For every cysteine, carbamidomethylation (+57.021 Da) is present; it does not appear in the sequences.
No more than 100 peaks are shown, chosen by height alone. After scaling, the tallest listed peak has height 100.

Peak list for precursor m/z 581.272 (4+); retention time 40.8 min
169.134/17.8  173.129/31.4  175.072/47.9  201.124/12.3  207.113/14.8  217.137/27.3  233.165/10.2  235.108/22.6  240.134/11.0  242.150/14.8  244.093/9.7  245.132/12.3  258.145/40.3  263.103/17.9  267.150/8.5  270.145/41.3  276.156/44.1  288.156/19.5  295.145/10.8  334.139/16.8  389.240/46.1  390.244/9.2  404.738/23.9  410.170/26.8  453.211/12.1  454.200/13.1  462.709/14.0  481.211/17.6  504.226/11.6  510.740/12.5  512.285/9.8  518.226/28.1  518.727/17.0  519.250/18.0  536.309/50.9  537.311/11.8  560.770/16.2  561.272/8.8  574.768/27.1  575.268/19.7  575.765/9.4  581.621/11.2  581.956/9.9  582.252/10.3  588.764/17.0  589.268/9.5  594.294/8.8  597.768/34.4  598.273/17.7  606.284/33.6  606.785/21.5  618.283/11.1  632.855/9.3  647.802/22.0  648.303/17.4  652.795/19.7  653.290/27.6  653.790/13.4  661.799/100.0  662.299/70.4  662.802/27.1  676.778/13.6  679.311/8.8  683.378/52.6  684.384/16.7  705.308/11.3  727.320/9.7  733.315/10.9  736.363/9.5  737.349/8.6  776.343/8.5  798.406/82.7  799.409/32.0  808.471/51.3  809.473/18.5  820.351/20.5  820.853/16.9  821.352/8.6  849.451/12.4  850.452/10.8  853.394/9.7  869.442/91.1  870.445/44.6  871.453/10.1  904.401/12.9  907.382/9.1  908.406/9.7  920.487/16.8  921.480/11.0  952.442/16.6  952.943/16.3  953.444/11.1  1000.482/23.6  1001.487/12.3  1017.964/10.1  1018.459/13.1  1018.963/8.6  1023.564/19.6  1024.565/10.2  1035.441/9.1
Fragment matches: 173.129 -> internal SI-CO, 175.072 -> b2, 201.124 -> internal SI, 217.137 -> internal IM-CO, 235.108 -> internal DF-CO, 245.132 -> internal IM, 258.145 -> y2-H2O, 263.103 -> internal DF, 267.150 -> internal FF-CO, 270.145 -> b3-H2O, 276.156 -> y2, 288.156 -> b3, 295.145 -> internal FF, 334.139 -> internal ADF, 389.240 -> y3, 390.244 -> y3 13C, 410.170 -> internal DFF, 481.211 -> internal HTNQ, 536.309 -> y4, 537.311 -> y4 13C, 588.764 -> b11-H2O(2+), 589.268 -> b11-H2O(2+) 13C, 597.768 -> b11(2+), 598.273 -> b11(2+) 13C, 652.795 -> b12-H2O(2+), 653.290 -> b12-NH3(2+), 653.790 -> b12-NH3(2+) 13C, 661.799 -> b12(2+), 662.299 -> b12(2+) 13C, 662.802 -> b12(2+) 13C2, 683.378 -> y5, 684.384 -> y5 13C, 727.320 -> b13(2+), 798.406 -> y6, 799.409 -> y6 13C, 820.351 -> b15(2+), 820.853 -> b15(2+) 13C, 821.352 -> b15(2+) 13C2, 869.442 -> y7, 870.445 -> y7 13C, 871.453 -> y7 13C2, 908.406 -> y15-NH3(2+), 952.442 -> y16(2+), 952.943 -> y16(2+) 13C, 953.444 -> y16(2+) 13C2, 1000.482 -> y8, 1001.487 -> y8 13C, 1017.964 -> y17(2+), 1018.459 -> y17(2+) 13C, 1018.963 -> y17(2+) 13C2
Likeliest peptide: SSIMAQHSHTNQMADFFIEK
ID confidence: near certain, 99%
PTMs: none
Share of listed intensity explained: 65%
Bonds covered: 11 of 19
From protein: FMN-dependent NADH:quinone oxidoreductase (azoR, Q7N511)
Order not shown by the fragments: A5-N11, E19-K20

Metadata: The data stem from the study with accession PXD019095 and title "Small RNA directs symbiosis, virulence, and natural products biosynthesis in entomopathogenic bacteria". Sample from Photorhabdus laumondii. The study examines how the Hfq-dependent small RNA ArcZ controls specialized metabolite production in entomopathogenic bacteria by base-pairing with the mRNA of the repressor HexA. Label-free proteomics of bacterial cell pellets was used alongside transcriptomics to describe the regulon. Digestion enzyme: trypsin. Source instrument: Q Exactive.